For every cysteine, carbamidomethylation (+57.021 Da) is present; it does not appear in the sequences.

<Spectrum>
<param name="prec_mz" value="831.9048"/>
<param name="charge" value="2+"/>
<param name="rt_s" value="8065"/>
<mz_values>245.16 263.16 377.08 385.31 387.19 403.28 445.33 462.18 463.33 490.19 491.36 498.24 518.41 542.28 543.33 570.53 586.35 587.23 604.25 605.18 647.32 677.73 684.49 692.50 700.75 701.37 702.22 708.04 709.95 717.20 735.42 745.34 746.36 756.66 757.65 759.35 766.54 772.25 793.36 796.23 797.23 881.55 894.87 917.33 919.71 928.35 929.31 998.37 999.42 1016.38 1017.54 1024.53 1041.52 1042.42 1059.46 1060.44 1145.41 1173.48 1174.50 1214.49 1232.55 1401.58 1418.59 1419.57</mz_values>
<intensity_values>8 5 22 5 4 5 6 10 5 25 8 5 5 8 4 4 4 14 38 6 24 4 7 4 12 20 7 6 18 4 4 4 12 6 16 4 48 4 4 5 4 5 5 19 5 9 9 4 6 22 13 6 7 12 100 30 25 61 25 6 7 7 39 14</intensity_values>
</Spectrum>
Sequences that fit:
1. DFNINPESVESWLL 0.99
Elemental formula: C76H111N17O25
Theoretical neutral mass: 1661.7937 Da
Mass error: +0.8 ppm
Backbone bonds with an ion: 10 of 13
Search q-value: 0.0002
Source protein: ER membrane protein complex subunit 1 (emc1, O13981)
Protein positions: 464-477
Protein's organism: Schizosaccharomyces pombe
Residues the ladder does not order: D1-F2, E7-S8
Peak assignments:
245.16,y2
263.16,b2
377.08,b3
462.18,a4
490.19,b4
491.36,b4 isotope
586.35,b5-H2O
587.23,b5-NH3
604.25,b5
605.18,b5 isotope
647.32,y5
701.37,b6
702.22,b6 isotope
746.36,y6
917.33,b8
998.37,b9-H2O
999.42,b9-NH3
1016.38,b9
1017.54,b9 isotope
1041.52,y9-H2O
1059.46,y9
1060.44,y9 isotope
1145.41,b10
1173.48,y10
1174.50,y10 isotope
1214.49,b11-H2O
1232.55,b11
1401.58,b12-NH3
1418.59,b12
1419.57,b12 isotope

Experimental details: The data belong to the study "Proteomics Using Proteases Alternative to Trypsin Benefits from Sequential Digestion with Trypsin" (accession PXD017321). The sample comes from Schizosaccharomyces pombe OY26. Acquisition: CID on LTQ Orbitrap Elite. Expect fragment mass errors of up to 0.5 m/z.